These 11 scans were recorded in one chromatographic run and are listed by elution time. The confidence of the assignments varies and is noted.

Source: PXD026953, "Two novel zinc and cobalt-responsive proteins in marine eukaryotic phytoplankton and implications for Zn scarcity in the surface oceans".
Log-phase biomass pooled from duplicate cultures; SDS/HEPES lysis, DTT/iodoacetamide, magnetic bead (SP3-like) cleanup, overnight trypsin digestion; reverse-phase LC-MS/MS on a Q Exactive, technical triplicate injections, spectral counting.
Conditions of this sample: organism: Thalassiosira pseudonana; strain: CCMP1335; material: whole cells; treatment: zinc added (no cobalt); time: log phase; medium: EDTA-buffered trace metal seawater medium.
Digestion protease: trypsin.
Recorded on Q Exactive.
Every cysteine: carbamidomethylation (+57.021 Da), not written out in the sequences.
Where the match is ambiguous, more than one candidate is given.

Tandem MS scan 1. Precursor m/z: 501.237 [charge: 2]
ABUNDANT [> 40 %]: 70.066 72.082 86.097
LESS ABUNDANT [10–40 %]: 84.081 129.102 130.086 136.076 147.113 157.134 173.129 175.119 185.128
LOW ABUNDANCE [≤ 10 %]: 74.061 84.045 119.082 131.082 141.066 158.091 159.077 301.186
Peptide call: unknown

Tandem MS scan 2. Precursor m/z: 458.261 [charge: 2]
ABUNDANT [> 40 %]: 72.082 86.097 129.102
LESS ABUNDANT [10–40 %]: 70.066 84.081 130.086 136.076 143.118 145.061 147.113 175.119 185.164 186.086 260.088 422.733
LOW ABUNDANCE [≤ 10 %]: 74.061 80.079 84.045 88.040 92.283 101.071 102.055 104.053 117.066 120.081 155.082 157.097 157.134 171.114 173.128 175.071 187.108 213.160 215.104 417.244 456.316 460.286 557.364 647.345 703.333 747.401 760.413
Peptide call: SGDVTPLVK
Confidence: 0.85
Theoretical neutral mass: 914.5073 Da | Order not fixed by the main ion series: S1-G2, P6-V8
Peak labels:
imm. L/I: 86.10
imm. V: 72.08
y1-18: 129.10
imm. P: 70.07
imm. K-17: 84.08
y1: 147.11
b2: 145.06
b3: 260.09
y1-17: 130.09
int. LV-28: 185.16
int. DV-28: 187.11
y5: 557.36
a2: 117.07
y4: 456.32
imm. T: 74.06
imm. D: 88.04
int. DV: 215.10
int. LV: 213.16

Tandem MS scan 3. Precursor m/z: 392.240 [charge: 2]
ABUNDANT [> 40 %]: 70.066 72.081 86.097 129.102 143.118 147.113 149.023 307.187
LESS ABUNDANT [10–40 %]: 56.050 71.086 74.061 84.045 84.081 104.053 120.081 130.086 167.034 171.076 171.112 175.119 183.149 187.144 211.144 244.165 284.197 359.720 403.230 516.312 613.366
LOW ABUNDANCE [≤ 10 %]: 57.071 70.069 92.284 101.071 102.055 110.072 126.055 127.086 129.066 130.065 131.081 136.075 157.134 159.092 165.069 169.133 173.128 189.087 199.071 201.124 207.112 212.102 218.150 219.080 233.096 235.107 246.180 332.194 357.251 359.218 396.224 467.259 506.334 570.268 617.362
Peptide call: GLPLANAK
Confidence: 0.95
Theoretical neutral mass: 782.4650 Da | Order not fixed by the main ion series: G1-L2
Peak labels:
imm. L/I: 86.10
a2: 143.12
y6(2+): 307.19
imm. P: 70.07
y1: 147.11
y1-18: 129.10
imm. K-17: 84.08
y6: 613.37
int. LP-28: 183.15
y4: 403.23
y1-17: 130.09
y5: 516.31
b2: 171.11
int. LP: 211.14
y3: 332.19
y2-17: 201.12
y2: 218.15
int. PLAN: 396.22
int. PLANA: 467.26

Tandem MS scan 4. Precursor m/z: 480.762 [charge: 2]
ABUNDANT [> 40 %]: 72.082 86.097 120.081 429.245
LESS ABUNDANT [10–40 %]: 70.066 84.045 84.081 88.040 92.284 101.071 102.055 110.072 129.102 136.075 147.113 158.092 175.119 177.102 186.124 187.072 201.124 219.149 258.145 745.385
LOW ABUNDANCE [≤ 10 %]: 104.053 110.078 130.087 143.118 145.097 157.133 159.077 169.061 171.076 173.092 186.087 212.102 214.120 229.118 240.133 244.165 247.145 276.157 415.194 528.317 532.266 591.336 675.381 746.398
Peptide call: EGVFVPNAK
Confidence: 0.90
Theoretical neutral mass: 959.5076 Da | Order not fixed by the main ion series: E1-G2, P6-A8
Peak labels:
imm. V: 72.08
imm. F: 120.08
y4: 429.25
y1-18: 129.10
y2-17: 201.12
y1: 147.11
imm. K-17: 84.08
imm. P: 70.07
b2: 187.07
a1: 102.06
imm. E-18: 84.05
int. VF-28: 219.15
a3: 258.15
int. NA-28: 158.09
y5: 528.32
y6: 675.38
int. NA: 186.09
y1-17: 130.09
b4-18: 415.19
a2: 159.08
int. VF: 247.15
int. PN: 212.10
b2-18: 169.06

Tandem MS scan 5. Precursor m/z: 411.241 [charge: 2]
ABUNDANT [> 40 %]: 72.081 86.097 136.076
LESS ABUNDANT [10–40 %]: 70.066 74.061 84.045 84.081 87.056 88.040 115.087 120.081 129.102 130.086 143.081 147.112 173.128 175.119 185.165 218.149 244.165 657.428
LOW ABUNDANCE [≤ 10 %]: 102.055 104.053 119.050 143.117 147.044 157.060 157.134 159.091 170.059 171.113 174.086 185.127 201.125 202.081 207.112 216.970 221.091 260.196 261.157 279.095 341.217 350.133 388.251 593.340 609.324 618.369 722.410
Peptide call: no reliable match

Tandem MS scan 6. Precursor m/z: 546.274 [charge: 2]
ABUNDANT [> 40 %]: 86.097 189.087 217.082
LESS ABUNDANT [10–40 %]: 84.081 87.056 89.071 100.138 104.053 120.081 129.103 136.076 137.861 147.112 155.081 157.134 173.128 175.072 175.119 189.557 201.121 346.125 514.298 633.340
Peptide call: no reliable match

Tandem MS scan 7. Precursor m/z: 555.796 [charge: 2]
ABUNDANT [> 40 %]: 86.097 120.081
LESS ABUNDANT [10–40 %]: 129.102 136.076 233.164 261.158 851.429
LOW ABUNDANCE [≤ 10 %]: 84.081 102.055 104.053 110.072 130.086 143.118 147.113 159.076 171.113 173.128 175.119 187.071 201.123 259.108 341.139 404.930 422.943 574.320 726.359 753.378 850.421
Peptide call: FIELYSPNK
Confidence: 0.50
Other candidates: LFFESTPAAK [0.15]
The fragments do not clearly separate these candidates.
Peak labels (first sequence):
imm. L/I: 86.10
imm. F: 120.08
a2: 233.16
y1-18: 129.10
imm. Y: 136.08
b2: 261.16
b7: 850.42
imm. K-17: 84.08
y1: 147.11
imm. E: 102.06
b6: 753.38
y1-17: 130.09

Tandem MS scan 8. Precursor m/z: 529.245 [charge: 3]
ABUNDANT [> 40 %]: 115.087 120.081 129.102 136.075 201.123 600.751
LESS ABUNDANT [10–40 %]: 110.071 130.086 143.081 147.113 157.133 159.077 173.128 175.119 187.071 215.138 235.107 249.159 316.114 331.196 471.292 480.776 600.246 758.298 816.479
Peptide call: unidentified

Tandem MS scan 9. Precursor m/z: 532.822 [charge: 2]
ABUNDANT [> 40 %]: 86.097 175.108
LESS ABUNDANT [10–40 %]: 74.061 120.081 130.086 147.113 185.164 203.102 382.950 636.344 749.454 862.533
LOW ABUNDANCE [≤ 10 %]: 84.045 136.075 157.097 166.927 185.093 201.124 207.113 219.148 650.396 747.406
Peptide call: TTLVNYILK
Confidence: 0.85
Theoretical neutral mass: 1063.6277 Da | Order not fixed by the main ion series: N5-L8
Peak labels:
imm. L/I: 86.10
a2: 175.11
y1-17: 130.09
y7: 862.53
y1: 147.11
y6: 749.45
b2: 203.10
a1: 74.06
y5: 650.40
imm. Y: 136.08
b2-18: 185.09

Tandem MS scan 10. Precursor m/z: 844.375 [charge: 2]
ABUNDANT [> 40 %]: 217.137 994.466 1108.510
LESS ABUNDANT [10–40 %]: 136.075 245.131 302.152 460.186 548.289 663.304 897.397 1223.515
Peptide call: MLGYDNPSFDELMR
Confidence: 0.99
Theoretical neutral mass: 1686.7382 Da | Order not fixed by the main ion series: M1-L2, S8-F9, E11-R14
Peak labels:
y8: 994.47
y9: 1108.51
a2: 217.14
b2: 245.13
y10: 1223.52
y5: 663.30
y7: 897.40
b3: 302.15
y4: 548.29
imm. Y: 136.08

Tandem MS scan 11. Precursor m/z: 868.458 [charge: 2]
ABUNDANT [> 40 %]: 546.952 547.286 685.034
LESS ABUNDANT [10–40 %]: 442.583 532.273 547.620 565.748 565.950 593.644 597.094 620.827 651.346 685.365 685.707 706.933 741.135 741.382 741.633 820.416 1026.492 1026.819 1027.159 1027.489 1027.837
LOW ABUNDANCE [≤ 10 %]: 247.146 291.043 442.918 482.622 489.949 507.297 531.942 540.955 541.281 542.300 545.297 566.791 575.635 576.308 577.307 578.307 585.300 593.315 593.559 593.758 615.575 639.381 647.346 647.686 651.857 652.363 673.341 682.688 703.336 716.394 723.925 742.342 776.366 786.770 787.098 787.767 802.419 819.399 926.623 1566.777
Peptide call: none found